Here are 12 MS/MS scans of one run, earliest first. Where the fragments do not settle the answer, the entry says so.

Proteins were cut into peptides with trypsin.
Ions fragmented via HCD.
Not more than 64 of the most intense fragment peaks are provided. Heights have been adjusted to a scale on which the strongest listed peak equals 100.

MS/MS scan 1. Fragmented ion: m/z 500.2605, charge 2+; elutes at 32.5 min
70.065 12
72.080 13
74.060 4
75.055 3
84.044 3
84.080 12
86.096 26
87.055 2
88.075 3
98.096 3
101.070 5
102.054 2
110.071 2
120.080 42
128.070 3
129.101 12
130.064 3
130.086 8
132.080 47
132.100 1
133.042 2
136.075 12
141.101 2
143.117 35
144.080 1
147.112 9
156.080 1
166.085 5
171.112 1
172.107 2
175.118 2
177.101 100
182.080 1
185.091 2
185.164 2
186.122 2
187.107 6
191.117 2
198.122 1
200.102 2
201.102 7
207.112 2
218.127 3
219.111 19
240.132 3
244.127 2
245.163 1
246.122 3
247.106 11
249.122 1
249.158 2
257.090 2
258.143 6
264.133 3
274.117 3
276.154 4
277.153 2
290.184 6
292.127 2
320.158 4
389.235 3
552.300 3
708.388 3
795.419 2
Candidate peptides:
- [+57.0215]-FSGVYLEK 75%
Marked peaks:
70.065 12 ?
72.080 13 immonium V
74.060 4 ?
75.055 3 ?
84.044 3 immonium E-H2O
84.080 12 immonium K-NH3
86.096 26 immonium L/I
87.055 2 ?
88.075 3 ?
98.096 3 ?
101.070 5 ?
102.054 2 immonium E
110.071 2 ?
120.080 42 immonium F
128.070 3 ?
129.101 12 y1-H2O
130.064 3 ?
130.086 8 y1-NH3
132.080 47 ?
132.100 1 ?
133.042 2 ?
136.075 12 immonium Y
141.101 2 ?
143.117 35 ?
144.080 1 ?
147.112 9 y1
156.080 1 ?
166.085 5 ?
171.112 1 ?
172.107 2 ?
175.118 2 ?
177.101 100 a1
182.080 1 ?
185.091 2 ?
185.164 2 ?
186.122 2 ?
187.107 6 ?
191.117 2 ?
198.122 1 ?
200.102 2 ?
201.102 7 ?
207.112 2 ?
218.127 3 ?
219.111 19 ?
240.132 3 ?
244.127 2 int. SGV
245.163 1 ?
246.122 3 ?
247.106 11 ?
249.122 1 ?
249.158 2 int. YL-CO
257.090 2 ?
258.143 6 y2-H2O
264.133 3 a2
274.117 3 b2-H2O
276.154 4 y2
277.153 2 int. YL
290.184 6 ?
292.127 2 b2
320.158 4 int. GVY
389.235 3 y3
552.300 3 y4
708.388 3 y6
795.419 2 y7

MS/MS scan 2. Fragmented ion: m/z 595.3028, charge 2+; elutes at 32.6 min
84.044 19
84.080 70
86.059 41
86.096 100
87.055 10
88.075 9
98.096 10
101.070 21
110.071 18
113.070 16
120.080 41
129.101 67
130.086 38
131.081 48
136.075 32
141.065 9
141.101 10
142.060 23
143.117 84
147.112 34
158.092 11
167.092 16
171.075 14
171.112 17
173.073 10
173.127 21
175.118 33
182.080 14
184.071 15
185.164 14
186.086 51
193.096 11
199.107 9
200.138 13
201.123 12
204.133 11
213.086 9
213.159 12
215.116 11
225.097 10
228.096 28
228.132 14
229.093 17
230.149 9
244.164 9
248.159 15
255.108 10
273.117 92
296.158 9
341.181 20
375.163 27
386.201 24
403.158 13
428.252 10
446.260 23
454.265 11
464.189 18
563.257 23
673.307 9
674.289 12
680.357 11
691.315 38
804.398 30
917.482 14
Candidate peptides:
- [+57.0215]-TNLLQVC[+57.0215]ER 70%
Marked peaks:
84.044 19 immonium E-H2O
84.080 70 ?
86.059 41 ?
86.096 100 immonium L/I
87.055 10 immonium N
88.075 9 ?
98.096 10 ?
101.070 21 immonium Q
110.071 18 ?
113.070 16 ?
120.080 41 ?
129.101 67 ?
130.086 38 ?
131.081 48 a1
136.075 32 ?
141.065 9 ?
141.101 10 ?
142.060 23 ?
143.117 84 ?
147.112 34 ?
158.092 11 y1-NH3
167.092 16 ?
171.075 14 ?
171.112 17 ?
173.073 10 ?
173.127 21 ?
175.118 33 y1
182.080 14 ?
184.071 15 ?
185.164 14 ?
186.086 51 ?
193.096 11 ?
199.107 9 ?
200.138 13 ?
201.123 12 ?
204.133 11 ?
213.086 9 ?
213.159 12 ?
215.116 11 ?
225.097 10 ?
228.096 28 ?
228.132 14 ?
229.093 17 ?
230.149 9 ?
244.164 9 ?
248.159 15 ?
255.108 10 b2-H2O
273.117 92 b2
296.158 9 ?
341.181 20 ?
375.163 27 ?
386.201 24 b3
403.158 13 ?
428.252 10 ?
446.260 23 ?
454.265 11 ?
464.189 18 y3
563.257 23 y4
673.307 9 y5-H2O
674.289 12 y5-NH3
680.357 11 ?
691.315 38 y5
804.398 30 y6
917.482 14 y7

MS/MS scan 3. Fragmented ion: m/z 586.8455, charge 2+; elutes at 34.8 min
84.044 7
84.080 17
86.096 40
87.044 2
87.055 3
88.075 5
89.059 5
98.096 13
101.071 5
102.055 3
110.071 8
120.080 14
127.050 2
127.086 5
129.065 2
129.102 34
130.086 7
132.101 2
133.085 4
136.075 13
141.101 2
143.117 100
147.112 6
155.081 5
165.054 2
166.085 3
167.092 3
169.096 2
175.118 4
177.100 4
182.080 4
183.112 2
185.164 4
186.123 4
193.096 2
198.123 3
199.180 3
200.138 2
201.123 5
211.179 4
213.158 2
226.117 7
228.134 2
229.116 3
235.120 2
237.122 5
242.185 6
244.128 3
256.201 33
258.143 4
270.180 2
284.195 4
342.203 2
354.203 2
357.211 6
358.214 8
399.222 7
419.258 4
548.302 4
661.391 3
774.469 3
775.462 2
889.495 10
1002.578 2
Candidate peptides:
- [+57.0215]-ILDLIESGKK 75%
Marked peaks:
84.044 7 immonium E-H2O
84.080 17 immonium K-NH3
86.096 40 immonium L/I
87.044 2 ?
87.055 3 ?
88.075 5 ?
89.059 5 ?
98.096 13 ?
101.071 5 ?
102.055 3 immonium E
110.071 8 ?
120.080 14 ?
127.050 2 ?
127.086 5 ?
129.065 2 ?
129.102 34 y1-H2O
130.086 7 y1-NH3
132.101 2 ?
133.085 4 ?
136.075 13 ?
141.101 2 ?
143.117 100 a1
147.112 6 y1
155.081 5 ?
165.054 2 ?
166.085 3 ?
167.092 3 ?
169.096 2 ?
175.118 4 ?
177.100 4 ?
182.080 4 ?
183.112 2 ?
185.164 4 ?
186.123 4 int. GK
193.096 2 ?
198.123 3 ?
199.180 3 ?
200.138 2 ?
201.123 5 int. LD-CO
211.179 4 ?
213.158 2 ?
226.117 7 ?
228.134 2 ?
229.116 3 int. LD
235.120 2 ?
237.122 5 ?
242.185 6 ?
244.128 3 ?
256.201 33 a2
258.143 4 ?
270.180 2 ?
284.195 4 b2
342.203 2 int. LDL
354.203 2 ?
357.211 6 ?
358.214 8 ?
399.222 7 b3
419.258 4 y4
548.302 4 y5
661.391 3 y6
774.469 3 y7
775.462 2 ?
889.495 10 y8
1002.578 2 y9

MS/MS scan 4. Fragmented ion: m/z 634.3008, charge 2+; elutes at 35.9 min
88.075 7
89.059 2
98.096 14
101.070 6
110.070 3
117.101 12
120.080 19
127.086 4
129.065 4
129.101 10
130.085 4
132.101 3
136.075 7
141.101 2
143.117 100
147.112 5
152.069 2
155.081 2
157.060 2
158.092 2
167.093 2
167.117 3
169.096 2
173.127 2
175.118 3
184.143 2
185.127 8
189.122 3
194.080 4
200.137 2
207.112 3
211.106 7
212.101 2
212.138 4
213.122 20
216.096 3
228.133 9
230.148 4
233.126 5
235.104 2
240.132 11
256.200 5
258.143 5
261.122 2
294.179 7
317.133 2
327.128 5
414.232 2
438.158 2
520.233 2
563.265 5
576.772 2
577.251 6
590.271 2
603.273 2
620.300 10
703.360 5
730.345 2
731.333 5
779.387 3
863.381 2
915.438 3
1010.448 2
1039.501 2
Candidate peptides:
- [+57.0215]-LSFDQPNDFK 75%
Marked peaks:
88.075 7 ?
89.059 2 ?
98.096 14 ?
101.070 6 immonium Q
110.070 3 ?
117.101 12 ?
120.080 19 immonium F
127.086 4 ?
129.065 4 ?
129.101 10 y1-H2O
130.085 4 y1-NH3
132.101 3 ?
136.075 7 ?
141.101 2 ?
143.117 100 a1
147.112 5 y1
152.069 2 ?
155.081 2 ?
157.060 2 ?
158.092 2 ?
167.093 2 ?
167.117 3 ?
169.096 2 ?
173.127 2 ?
175.118 3 ?
184.143 2 ?
185.127 8 ?
189.122 3 ?
194.080 4 ?
200.137 2 ?
207.112 3 int. SF-CO
211.106 7 ?
212.101 2 int. PN
212.138 4 ?
213.122 20 ?
216.096 3 ?
228.133 9 ?
230.148 4 a2
233.126 5 ?
235.104 2 int. SF
240.132 11 b2-H2O
256.200 5 ?
258.143 5 b2
261.122 2 ?
294.179 7 y2
317.133 2 ?
327.128 5 int. PND
414.232 2 ?
438.158 2 ?
520.233 2 b4
563.265 5 ?
576.772 2 ?
577.251 6 ?
590.271 2 ?
603.273 2 y5-NH3
620.300 10 y5
703.360 5 ?
730.345 2 y6-H2O
731.333 5 y6-NH3
779.387 3 ?
863.381 2 y7
915.438 3 ?
1010.448 2 y8
1039.501 2 ?

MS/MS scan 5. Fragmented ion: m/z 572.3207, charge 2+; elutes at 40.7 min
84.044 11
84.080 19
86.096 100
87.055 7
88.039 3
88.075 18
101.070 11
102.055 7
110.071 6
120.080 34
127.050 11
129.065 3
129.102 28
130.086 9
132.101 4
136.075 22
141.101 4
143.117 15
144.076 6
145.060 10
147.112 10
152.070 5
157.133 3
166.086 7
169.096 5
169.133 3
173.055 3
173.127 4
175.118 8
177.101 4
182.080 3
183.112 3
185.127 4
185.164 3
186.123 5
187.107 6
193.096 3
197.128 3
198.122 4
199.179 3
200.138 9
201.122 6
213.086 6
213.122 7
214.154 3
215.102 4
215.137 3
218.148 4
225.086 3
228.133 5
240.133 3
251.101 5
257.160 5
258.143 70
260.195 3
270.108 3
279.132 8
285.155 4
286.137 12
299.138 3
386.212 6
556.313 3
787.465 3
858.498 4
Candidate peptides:
- [+57.0215]-DLASVNNLLK 45%
Marked peaks:
84.044 11 ?
84.080 19 immonium K-NH3
86.096 100 immonium L/I
87.055 7 immonium N
88.039 3 immonium D
88.075 18 ?
101.070 11 ?
102.055 7 ?
110.071 6 ?
120.080 34 ?
127.050 11 ?
129.065 3 ?
129.102 28 y1-H2O
130.086 9 y1-NH3
132.101 4 ?
136.075 22 ?
141.101 4 ?
143.117 15 ?
144.076 6 ?
145.060 10 a1
147.112 10 y1
152.070 5 ?
157.133 3 ?
166.086 7 ?
169.096 5 ?
169.133 3 ?
173.055 3 b1
173.127 4 ?
175.118 8 ?
177.101 4 ?
182.080 3 ?
183.112 3 ?
185.127 4 ?
185.164 3 ?
186.123 5 ?
187.107 6 ?
193.096 3 ?
197.128 3 ?
198.122 4 ?
199.179 3 ?
200.138 9 ?
201.122 6 ?
213.086 6 ?
213.122 7 ?
214.154 3 ?
215.102 4 ?
215.137 3 ?
218.148 4 ?
225.086 3 ?
228.133 5 ?
240.133 3 ?
251.101 5 ?
257.160 5 ?
258.143 70 a2
260.195 3 y2
270.108 3 ?
279.132 8 ?
285.155 4 ?
286.137 12 b2
299.138 3 ?
386.212 6 ?
556.313 3 ?
787.465 3 y7
858.498 4 y8

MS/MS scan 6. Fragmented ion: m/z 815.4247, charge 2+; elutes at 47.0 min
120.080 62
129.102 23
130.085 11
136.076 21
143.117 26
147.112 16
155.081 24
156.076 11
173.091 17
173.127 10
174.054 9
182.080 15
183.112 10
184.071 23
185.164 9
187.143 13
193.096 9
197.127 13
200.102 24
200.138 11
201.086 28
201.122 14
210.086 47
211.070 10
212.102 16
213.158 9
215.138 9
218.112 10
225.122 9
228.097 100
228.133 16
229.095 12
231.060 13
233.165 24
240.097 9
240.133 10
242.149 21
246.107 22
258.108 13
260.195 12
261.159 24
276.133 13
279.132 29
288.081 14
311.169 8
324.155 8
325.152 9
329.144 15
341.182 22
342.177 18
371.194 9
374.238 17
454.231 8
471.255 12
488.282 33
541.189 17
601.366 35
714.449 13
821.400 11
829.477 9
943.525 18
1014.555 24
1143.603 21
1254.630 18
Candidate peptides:
- [+57.0215]-STLQEANDILNNLK 70%
Marked peaks:
120.080 62 ?
129.102 23 y1-H2O
130.085 11 y1-NH3
136.076 21 ?
143.117 26 ?
147.112 16 y1
155.081 24 ?
156.076 11 ?
173.091 17 ?
173.127 10 ?
174.054 9 ?
182.080 15 ?
183.112 10 ?
184.071 23 ?
185.164 9 ?
187.143 13 ?
193.096 9 ?
197.127 13 ?
200.102 24 ?
200.138 11 ?
201.086 28 ?
201.122 14 ?
210.086 47 ?
211.070 10 ?
212.102 16 ?
213.158 9 ?
215.138 9 ?
218.112 10 a2
225.122 9 ?
228.097 100 b2-H2O
228.133 16 ?
229.095 12 ?
231.060 13 ?
233.165 24 ?
240.097 9 ?
240.133 10 ?
242.149 21 ?
246.107 22 b2
258.108 13 ?
260.195 12 y2
261.159 24 ?
276.133 13 ?
279.132 29 ?
288.081 14 ?
311.169 8 ?
324.155 8 ?
325.152 9 ?
329.144 15 int. QEA
341.182 22 b3-H2O
342.177 18 int. LNN
371.194 9 int. LQE
374.238 17 y3
454.231 8 ?
471.255 12 y4-NH3
488.282 33 y4
541.189 17 ?
601.366 35 y5
714.449 13 y6
821.400 11 ?
829.477 9 y7
943.525 18 y8
1014.555 24 y9
1143.603 21 y10
1254.630 18 y11-NH3

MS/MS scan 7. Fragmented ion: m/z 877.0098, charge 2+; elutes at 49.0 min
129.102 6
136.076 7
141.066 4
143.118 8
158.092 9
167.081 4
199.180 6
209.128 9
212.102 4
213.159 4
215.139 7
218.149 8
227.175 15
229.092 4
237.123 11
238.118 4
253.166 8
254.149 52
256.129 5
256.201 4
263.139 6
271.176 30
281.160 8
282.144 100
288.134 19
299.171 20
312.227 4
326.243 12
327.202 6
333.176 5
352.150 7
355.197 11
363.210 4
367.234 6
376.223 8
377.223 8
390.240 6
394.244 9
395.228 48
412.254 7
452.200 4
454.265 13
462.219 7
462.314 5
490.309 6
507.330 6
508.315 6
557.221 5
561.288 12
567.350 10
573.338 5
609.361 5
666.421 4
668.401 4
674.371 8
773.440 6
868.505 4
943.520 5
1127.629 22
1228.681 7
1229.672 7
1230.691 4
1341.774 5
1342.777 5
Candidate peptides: unknown

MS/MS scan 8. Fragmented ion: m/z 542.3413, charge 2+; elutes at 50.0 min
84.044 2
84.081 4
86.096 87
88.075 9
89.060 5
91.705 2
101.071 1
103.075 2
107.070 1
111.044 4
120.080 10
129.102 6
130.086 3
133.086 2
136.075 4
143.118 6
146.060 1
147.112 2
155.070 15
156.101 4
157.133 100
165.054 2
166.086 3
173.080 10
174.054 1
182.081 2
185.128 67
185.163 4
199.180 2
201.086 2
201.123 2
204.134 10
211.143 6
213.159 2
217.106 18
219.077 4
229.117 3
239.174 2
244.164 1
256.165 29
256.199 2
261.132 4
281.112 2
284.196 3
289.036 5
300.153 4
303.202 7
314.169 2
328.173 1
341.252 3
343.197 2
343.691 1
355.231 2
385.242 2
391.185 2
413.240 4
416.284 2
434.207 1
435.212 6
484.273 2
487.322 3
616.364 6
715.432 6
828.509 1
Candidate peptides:
- ALAIVEALVGK 99%
Chemical formula: C50H90N12O14 | Theoretical neutral mass: 1082.6699 Da | Precursor mass error: -1.8 ppm | Bond coverage: 9 of 10 | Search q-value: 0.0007 | Cleavage: one end was not made by the enzyme
Marked peaks:
84.044 2 immonium E-H2O
84.081 4 immonium K-NH3
86.096 87 immonium L/I
88.075 9 ?
89.060 5 ?
91.705 2 ?
101.071 1 ?
103.075 2 ?
107.070 1 ?
111.044 4 ?
120.080 10 ?
129.102 6 y1-H2O
130.086 3 y1-NH3
133.086 2 ?
136.075 4 ?
143.118 6 ?
146.060 1 ?
147.112 2 y1
155.070 15 ?
156.101 4 ?
157.133 100 a2
165.054 2 ?
166.086 3 ?
173.080 10 ?
174.054 1 ?
182.081 2 ?
185.128 67 b2
185.163 4 int. IV-CO
199.180 2 ?
201.086 2 int. EA
201.123 2 int. VE-CO
204.134 10 y2
211.143 6 ?
213.159 2 int. IV
217.106 18 ?
219.077 4 ?
229.117 3 int. VE
239.174 2 ?
244.164 1 y5++
256.165 29 b3
256.199 2 ?
261.132 4 ?
281.112 2 ?
284.196 3 int. AIV
289.036 5 ?
300.153 4 int. VEA
303.202 7 y3
314.169 2 int. EAL
328.173 1 ?
341.252 3 ?
343.197 2 ?
343.691 1 ?
355.231 2 ?
385.242 2 ?
391.185 2 ?
413.240 4 int. AIVE
416.284 2 y4
434.207 1 ?
435.212 6 ?
484.273 2 ?
487.322 3 y5
616.364 6 y6
715.432 6 y7
828.509 1 y8

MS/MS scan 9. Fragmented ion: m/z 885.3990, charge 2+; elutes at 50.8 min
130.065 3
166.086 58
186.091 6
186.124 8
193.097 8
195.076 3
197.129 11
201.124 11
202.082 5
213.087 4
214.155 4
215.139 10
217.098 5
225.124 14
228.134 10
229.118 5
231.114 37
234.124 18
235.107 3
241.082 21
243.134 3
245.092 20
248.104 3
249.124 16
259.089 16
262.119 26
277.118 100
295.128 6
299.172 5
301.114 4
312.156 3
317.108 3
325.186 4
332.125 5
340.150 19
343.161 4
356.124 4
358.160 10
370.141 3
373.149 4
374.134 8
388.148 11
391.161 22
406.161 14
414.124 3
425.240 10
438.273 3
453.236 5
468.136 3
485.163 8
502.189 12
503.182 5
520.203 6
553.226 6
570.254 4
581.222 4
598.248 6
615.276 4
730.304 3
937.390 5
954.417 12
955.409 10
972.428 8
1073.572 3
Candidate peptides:
- ELDINSDNAINFEEF 85%
Chemical formula: C77H112N18O30 | Theoretical neutral mass: 1768.7792 Da | Precursor mass error: +2.4 ppm | Bond coverage: 5 of 14 | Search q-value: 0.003 | Cleavage: one end was not made by the enzyme
Marked peaks:
130.065 3 ?
166.086 58 y1
186.091 6 ?
186.124 8 ?
193.097 8 ?
195.076 3 ?
197.129 11 ?
201.124 11 int. LD-CO
202.082 5 int. NS
213.087 4 ?
214.155 4 ?
215.139 10 a2
217.098 5 ?
225.124 14 b2-H2O
228.134 10 int. IN
229.118 5 int. LD
231.114 37 ?
234.124 18 int. NF-CO
235.107 3 ?
241.082 21 ?
243.134 3 b2
245.092 20 ?
248.104 3 ?
249.124 16 ?
259.089 16 ?
262.119 26 int. NF
277.118 100 y2-H2O
295.128 6 y2
299.172 5 int. NAI
301.114 4 int. DNA
312.156 3 ?
317.108 3 int. NSD
325.186 4 ?
332.125 5 ?
340.150 19 b3-H2O
343.161 4 int. DIN
356.124 4 ?
358.160 10 b3
370.141 3 ?
373.149 4 int. NFE-H2O
374.134 8 ?
388.148 11 int. SDNA
391.161 22 int. NFE
406.161 14 y3-H2O
414.124 3 ?
425.240 10 ?
438.273 3 ?
453.236 5 b4-H2O
468.136 3 ?
485.163 8 ?
502.189 12 ?
503.182 5 ?
520.203 6 int. NFEE
553.226 6 y4-H2O
570.254 4 ?
581.222 4 ?
598.248 6 ?
615.276 4 ?
730.304 3 ?
937.390 5 ?
954.417 12 b9-H2O
955.409 10 b9-NH3
972.428 8 b9
1073.572 3 ?

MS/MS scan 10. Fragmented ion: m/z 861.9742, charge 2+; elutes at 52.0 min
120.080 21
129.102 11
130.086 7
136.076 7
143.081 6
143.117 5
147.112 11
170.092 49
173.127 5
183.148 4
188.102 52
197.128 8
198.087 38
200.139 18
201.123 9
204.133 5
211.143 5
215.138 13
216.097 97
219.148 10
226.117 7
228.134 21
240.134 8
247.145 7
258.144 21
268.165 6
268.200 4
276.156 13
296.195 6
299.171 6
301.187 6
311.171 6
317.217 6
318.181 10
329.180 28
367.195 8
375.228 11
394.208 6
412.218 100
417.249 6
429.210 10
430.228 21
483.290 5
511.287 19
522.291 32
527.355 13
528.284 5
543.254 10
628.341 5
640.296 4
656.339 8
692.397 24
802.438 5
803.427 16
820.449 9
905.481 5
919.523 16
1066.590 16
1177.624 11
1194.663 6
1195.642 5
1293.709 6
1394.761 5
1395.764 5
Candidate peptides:
- [+57.0215]-SALTVQFVQGIFVEK 75%
Marked peaks:
120.080 21 immonium F
129.102 11 y1-H2O
130.086 7 y1-NH3
136.076 7 ?
143.081 6 ?
143.117 5 ?
147.112 11 y1
170.092 49 ?
173.127 5 int. TV-CO
183.148 4 ?
188.102 52 a2
197.128 8 int. LT-H2O
198.087 38 b2-H2O
200.139 18 int. VQ-CO
201.123 9 int. TV
204.133 5 ?
211.143 5 ?
215.138 13 int. LT
216.097 97 b2
219.148 10 int. FV-CO
226.117 7 ?
228.134 21 int. VQ
240.134 8 ?
247.145 7 int. FV
258.144 21 y2-H2O
268.165 6 ?
268.200 4 ?
276.156 13 y2
296.195 6 ?
299.171 6 int. QGI
301.187 6 a3
311.171 6 b3-H2O
317.217 6 ?
318.181 10 int. GIF
329.180 28 b3
367.195 8 ?
375.228 11 y3
394.208 6 ?
412.218 100 b4-H2O
417.249 6 int. GIFV
429.210 10 ?
430.228 21 b4
483.290 5 ?
511.287 19 b5-H2O
522.291 32 y4
527.355 13 ?
528.284 5 ?
543.254 10 ?
628.341 5 ?
640.296 4 ?
656.339 8 ?
692.397 24 y6
802.438 5 y7-H2O
803.427 16 y7-NH3
820.449 9 y7
905.481 5 ?
919.523 16 y8
1066.590 16 y9
1177.624 11 y10-NH3
1194.663 6 y10
1195.642 5 ?
1293.709 6 y11
1394.761 5 y12
1395.764 5 y12 isotope

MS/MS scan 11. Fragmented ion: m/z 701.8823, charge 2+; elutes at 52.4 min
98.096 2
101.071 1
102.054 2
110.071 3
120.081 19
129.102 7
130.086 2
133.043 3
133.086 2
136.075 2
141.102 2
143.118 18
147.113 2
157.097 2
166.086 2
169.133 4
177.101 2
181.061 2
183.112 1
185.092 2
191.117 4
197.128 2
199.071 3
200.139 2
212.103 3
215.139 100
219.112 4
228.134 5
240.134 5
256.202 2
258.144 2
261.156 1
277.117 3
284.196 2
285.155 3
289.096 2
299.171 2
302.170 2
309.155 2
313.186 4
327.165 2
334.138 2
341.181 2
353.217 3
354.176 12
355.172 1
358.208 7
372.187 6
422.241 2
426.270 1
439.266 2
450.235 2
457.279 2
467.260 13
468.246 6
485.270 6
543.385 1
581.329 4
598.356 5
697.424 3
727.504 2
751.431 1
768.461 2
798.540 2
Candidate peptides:
- [+57.0215]-LGGSLIVAFEGSPV 70%
Marked peaks:
98.096 2 ?
101.071 1 ?
102.054 2 immonium E
110.071 3 ?
120.081 19 immonium F
129.102 7 ?
130.086 2 ?
133.043 3 ?
133.086 2 ?
136.075 2 ?
141.102 2 ?
143.118 18 a1
147.113 2 ?
157.097 2 int. SP-CO
166.086 2 ?
169.133 4 ?
177.101 2 ?
181.061 2 ?
183.112 1 ?
185.092 2 int. SP
191.117 4 int. AF-CO
197.128 2 y2-H2O
199.071 3 ?
200.139 2 a2
212.103 3 ?
215.139 100 y2
219.112 4 int. AF
228.134 5 b2
240.134 5 int. GSL-H2O
256.202 2 ?
258.144 2 int. GSL
261.156 1 ?
277.117 3 int. FE
284.196 2 int. IVA
285.155 3 b3
289.096 2 ?
299.171 2 ?
302.170 2 y3
309.155 2 ?
313.186 4 ?
327.165 2 ?
334.138 2 int. FEG
341.181 2 y4-H2O
353.217 3 ?
354.176 12 b4-H2O
355.172 1 ?
358.208 7 ?
372.187 6 b4
422.241 2 ?
426.270 1 ?
439.266 2 ?
450.235 2 ?
457.279 2 a5
467.260 13 b5-H2O
468.246 6 ?
485.270 6 b5
543.385 1 ?
581.329 4 ?
598.356 5 b6
697.424 3 b7
727.504 2 ?
751.431 1 ?
768.461 2 b8
798.540 2 ?

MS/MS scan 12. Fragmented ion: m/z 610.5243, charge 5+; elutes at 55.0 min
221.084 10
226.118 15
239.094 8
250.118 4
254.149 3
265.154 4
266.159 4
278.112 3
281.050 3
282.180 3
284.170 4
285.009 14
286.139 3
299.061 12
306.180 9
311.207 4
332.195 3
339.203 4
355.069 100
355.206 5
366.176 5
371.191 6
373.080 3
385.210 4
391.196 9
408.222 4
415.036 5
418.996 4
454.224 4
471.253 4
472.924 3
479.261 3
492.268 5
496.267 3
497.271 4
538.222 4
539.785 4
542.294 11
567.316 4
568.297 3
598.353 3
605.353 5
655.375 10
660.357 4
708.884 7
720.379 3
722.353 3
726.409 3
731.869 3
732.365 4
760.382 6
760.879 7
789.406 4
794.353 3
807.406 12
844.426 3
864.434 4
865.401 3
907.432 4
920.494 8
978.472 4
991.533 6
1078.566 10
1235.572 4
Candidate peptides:
- [+57.0215]-KVADALANAAGHLDDLPGALSALSDLHAHK 70%
Marked peaks:
221.084 10 ?
226.118 15 int. PGA
239.094 8 ?
250.118 4 ?
254.149 3 ?
265.154 4 ?
266.159 4 y2-H2O
278.112 3 ?
281.050 3 ?
282.180 3 ?
284.170 4 y2
285.009 14 ?
286.139 3 int. VAD
299.061 12 ?
306.180 9 ?
311.207 4 ?
332.195 3 ?
339.203 4 b3-NH3
355.069 100 ?
355.206 5 y3
366.176 5 int. HLD
371.191 6 int. ADAL
373.080 3 ?
385.210 4 ?
391.196 9 ?
408.222 4 ?
415.036 5 ?
418.996 4 ?
454.224 4 b4-NH3
471.253 4 b4
472.924 3 y14+++
479.261 3 ?
492.268 5 y4
496.267 3 y9++
497.271 4 int. PGALSA
538.222 4 ?
539.785 4 y10++
542.294 11 b5
567.316 4 ?
568.297 3 ?
598.353 3 ?
605.353 5 y5
655.375 10 b6
660.357 4 y13++
708.884 7 y14++
720.379 3 y6
722.353 3 ?
726.409 3 b7
731.869 3 ?
732.365 4 ?
760.382 6 b15++
760.879 7 b15++ isotope
789.406 4 y7-H2O
794.353 3 ?
807.406 12 y7
844.426 3 ?
864.434 4 ?
865.401 3 ?
907.432 4 ?
920.494 8 y8
978.472 4 ?
991.533 6 y9
1078.566 10 y10
1235.572 4 ?